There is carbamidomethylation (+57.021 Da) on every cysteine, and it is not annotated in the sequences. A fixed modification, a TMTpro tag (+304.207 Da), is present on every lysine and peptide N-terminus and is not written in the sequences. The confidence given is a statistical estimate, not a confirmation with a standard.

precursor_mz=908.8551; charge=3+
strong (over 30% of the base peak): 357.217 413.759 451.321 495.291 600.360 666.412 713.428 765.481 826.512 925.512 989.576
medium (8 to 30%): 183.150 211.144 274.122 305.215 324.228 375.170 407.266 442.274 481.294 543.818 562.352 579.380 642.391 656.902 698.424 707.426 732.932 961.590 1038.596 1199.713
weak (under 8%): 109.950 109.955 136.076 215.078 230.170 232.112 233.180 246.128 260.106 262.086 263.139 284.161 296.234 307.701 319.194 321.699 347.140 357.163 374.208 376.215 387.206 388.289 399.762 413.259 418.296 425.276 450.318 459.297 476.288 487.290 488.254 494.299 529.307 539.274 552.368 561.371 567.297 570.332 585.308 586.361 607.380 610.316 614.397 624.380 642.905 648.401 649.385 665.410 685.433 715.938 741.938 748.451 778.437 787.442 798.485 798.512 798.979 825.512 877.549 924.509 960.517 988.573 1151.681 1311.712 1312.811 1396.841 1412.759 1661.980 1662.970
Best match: HSLALYPLITCLLCVSQK
Conf.: near certain, 99%
Molecular formula: C111[13C]14H208N26[15N]4O32S2; Error: +2.6 ppm; Bonds covered: 17 of 17; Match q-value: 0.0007; Protein's organism: Homo sapiens; Neutral mass: 2723.543 Da; Residues the ladder does not order: none
Peak assignments:
m/z 451.321: y1
m/z 579.380: y2
m/z 666.412: y3
m/z 765.481: y4
m/z 925.512: y5
m/z 1038.596: y6
m/z 1151.681: y7
m/z 1311.712: y8
m/z 1412.759: y9
m/z 442.274: b1
m/z 529.307: b2
m/z 642.391: b3
m/z 321.699: b3++
m/z 713.428: b4
m/z 357.217: b4++
m/z 826.512: b5
m/z 413.759: b5++
m/z 989.576: b6
m/z 495.291: b6++
m/z 543.818: b7++
m/z 1199.713: b8
m/z 600.360: b8++
m/z 656.902: b9++
m/z 707.426: b10++
m/z 787.442: b11++
m/z 561.371: y2-H2O
m/z 562.352: y2-NH3
m/z 648.401: y3-H2O
m/z 649.385: y3-NH3
m/z 748.451: y4-NH3
m/z 624.380: b3-H2O
m/z 698.424: b10-H2O++
m/z 778.437: b11-H2O++
m/z 614.397: a3
m/z 685.433: a4
m/z 798.512: a5
m/z 183.150: internal PL-CO
m/z 211.144: internal PL
m/z 232.112: internal CV-CO
m/z 246.128: internal CL-CO
m/z 260.106: internal CV
m/z 262.086: internal TC
m/z 274.122: internal CL
m/z 324.228: internal PLI
m/z 347.140: internal CVS
m/z 357.163: internal ITC-H2O
m/z 374.208: internal LYP
m/z 375.170: internal ITC
m/z 387.206: internal CLL
m/z 425.276: internal PLIT
m/z 487.290: internal LYPL
m/z 488.254: internal LITC
m/z 585.308: internal PLITC
m/z 136.076: imm Y
m/z 305.215: whole tag

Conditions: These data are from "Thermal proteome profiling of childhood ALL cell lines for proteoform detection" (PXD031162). Source species: Homo sapiens. Experimental condition: material: cells; health: childhood B cell precursor acute lymphoblastic leukemia; extract: soluble protein after heat treatment; fraction: 56. enzyme=trypsin. The spectra come from Q Exactive HF, and fragmentation was by HCD.